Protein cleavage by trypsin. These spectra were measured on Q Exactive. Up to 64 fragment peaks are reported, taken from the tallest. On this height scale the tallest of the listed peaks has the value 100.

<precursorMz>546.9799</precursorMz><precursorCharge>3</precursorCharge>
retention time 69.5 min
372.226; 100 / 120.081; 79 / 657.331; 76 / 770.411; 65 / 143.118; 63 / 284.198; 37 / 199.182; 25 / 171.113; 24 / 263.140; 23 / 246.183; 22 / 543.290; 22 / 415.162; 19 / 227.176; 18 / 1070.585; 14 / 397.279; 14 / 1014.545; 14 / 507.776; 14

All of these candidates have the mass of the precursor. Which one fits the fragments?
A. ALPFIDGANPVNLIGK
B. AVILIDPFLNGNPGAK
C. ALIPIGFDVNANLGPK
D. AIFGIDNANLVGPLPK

B. How many b and y ions does each candidate match? 0 for A, 9 for B, 0 for C and 0 for D.

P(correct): 99%
Identified fragments:
* 372.226 = y4
* 543.290 = y6
* 657.331 = y7
* 770.411 = y8
* 1014.545 = y10
* 507.776 = y10 2+
* 171.113 = b2
* 284.198 = b3
* 397.279 = b4
* 143.118 = a2
* 199.182 = IL-CO internal
* 227.176 = IL internal
* 120.081 = imm F